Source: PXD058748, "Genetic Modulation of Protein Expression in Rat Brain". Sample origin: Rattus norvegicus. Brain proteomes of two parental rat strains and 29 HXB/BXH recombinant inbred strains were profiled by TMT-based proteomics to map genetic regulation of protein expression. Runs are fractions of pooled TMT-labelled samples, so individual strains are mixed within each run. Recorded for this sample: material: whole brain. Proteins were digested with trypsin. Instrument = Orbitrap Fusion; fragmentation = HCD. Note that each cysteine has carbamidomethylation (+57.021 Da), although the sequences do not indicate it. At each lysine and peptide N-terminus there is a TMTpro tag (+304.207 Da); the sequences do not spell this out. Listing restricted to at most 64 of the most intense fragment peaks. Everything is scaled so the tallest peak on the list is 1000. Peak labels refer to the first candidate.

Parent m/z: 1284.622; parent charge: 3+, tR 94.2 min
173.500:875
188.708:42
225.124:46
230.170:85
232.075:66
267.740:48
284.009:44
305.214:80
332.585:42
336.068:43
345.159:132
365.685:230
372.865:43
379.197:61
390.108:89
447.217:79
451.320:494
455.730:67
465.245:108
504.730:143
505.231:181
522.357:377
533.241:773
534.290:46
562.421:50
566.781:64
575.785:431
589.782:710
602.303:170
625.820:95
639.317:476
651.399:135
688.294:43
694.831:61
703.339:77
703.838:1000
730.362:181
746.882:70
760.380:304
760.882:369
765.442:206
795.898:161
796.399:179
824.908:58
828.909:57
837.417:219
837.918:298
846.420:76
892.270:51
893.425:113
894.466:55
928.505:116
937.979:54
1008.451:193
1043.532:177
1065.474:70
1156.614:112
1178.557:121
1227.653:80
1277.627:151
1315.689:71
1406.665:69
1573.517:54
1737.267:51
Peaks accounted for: y1 451.320, y2 522.357, y3 651.399, y4 765.442, y5 928.505, y6 1043.532, y7 1156.614, y8 1227.653, b1 465.245, b2 602.303, b3 730.362, b3^2 365.685, b4 893.425, b4^2 447.217, b5 1008.451, b5^2 504.730, b6 1065.474, b6^2 533.241, b7 1178.557, b7^2 589.782, b8 1277.627, b8^2 639.317, b9 1406.665, b9^2 703.838, b10^2 760.380, b11^2 795.898, b12^2 846.420, b9-H2O^2 694.831, b12-H2O^2 837.417, internal CA 232.075, internal ICA 345.159, internal CND 390.108, tag ion 305.214, b5^2 13C 505.231, b10^2 13C 760.882, b11^2 13C 796.399, b12-H2O^2 13C 837.918
Top candidate: CHQYDGLVELATICALCNDSALDYNEAK
Reliability: 99%
Modifications: only the fixed ones
Share of listed intensity explained: 76%
Bond coverage: 20 of 27
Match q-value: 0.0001